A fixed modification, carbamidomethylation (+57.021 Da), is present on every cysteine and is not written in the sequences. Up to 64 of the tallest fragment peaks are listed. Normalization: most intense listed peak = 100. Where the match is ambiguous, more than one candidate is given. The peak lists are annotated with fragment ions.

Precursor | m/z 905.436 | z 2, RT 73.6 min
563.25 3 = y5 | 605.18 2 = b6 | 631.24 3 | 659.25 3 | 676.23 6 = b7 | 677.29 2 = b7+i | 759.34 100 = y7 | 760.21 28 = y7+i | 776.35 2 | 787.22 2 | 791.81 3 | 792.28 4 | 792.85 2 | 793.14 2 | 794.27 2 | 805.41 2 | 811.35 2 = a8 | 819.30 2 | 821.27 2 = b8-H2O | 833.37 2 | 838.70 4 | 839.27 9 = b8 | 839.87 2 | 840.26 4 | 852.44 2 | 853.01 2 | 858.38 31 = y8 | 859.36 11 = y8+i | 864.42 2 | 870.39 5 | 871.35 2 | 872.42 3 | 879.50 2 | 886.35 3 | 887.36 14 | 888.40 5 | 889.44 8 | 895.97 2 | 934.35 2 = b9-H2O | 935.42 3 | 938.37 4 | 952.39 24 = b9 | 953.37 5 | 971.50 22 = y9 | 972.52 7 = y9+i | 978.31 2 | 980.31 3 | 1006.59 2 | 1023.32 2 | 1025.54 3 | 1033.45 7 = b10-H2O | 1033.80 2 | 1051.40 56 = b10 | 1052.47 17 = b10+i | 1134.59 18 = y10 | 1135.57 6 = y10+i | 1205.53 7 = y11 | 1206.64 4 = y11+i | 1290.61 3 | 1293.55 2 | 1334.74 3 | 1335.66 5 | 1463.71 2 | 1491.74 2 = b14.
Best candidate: AFGAEEAYLVPVDESGR - 0.50; alternatively AFGAEEAYIVPVDESGR - 0.50
Measured neutral mass: 1808.857 Da

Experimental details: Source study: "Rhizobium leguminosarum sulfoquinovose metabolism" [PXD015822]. Species: Rhizobium cf. leguminosarum. Conditions of this sample: material: whole cell lysate; treatment: sulfoquinovose. Protease: trypsin. Fragmentation was carried out by CID, with LTQ Orbitrap Elite as the instrument. Expect fragment mass errors of up to 0.5 m/z.